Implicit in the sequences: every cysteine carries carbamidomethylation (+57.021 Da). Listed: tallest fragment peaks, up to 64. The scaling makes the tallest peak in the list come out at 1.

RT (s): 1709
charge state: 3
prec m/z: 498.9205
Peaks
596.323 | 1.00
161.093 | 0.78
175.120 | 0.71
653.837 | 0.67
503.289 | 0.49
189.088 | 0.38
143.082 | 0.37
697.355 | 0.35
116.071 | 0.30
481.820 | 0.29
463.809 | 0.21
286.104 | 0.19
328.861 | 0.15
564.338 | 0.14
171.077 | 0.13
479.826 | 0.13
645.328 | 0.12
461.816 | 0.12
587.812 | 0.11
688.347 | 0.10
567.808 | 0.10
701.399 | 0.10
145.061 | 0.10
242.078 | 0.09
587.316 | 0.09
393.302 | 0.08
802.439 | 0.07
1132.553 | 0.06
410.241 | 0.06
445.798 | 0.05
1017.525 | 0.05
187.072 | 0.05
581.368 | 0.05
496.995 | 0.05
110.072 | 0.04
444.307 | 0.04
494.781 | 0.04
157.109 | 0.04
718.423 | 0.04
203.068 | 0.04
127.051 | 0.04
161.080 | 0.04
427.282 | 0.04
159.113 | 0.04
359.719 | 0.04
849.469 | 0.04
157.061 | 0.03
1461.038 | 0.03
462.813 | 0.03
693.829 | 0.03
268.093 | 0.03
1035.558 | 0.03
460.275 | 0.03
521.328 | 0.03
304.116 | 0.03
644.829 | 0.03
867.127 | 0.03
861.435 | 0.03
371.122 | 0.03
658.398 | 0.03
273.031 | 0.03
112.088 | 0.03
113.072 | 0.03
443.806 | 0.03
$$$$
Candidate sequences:
  TSDGESVTHHIRR (high)
Elemental formula: C60H99N23O22 | Theoretical neutral mass: 1493.7335 Da | Precursor mass error: +4.1 ppm | Explained intensity: 70% | Organism: Homo sapiens | Precursor neutral mass: 1493.740 Da | Order not shown by the fragments: S6-V7, I11-R12
Explained peaks:
596.323	y10^2
161.093	a2
175.120	y1
653.837	y11^2
503.289	y8^2
189.088	b2
697.355	y12^2
286.104	b3-H2O
564.338	y4-NH3
171.077	b2-H2O
645.328	y11-NH3^2
587.812	y10-NH3^2
688.347	y12-H2O^2
567.808	y9^2
701.399	y5-NH3
587.316	y10-H2O^2
802.439	y6-NH3
410.241	y6^2
187.072	internal GE
581.368	y4
110.072	immonium H
444.307	y3
494.781	y8-NH3^2
157.109	y1-H2O
718.423	y5
203.068	internal SD
427.282	y3-NH3
359.719	y5^2
304.116	b3
644.829	y11-H2O^2
112.088	immonium R-NH3

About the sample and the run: Sample from Homo sapiens. Fragmentation: HCD.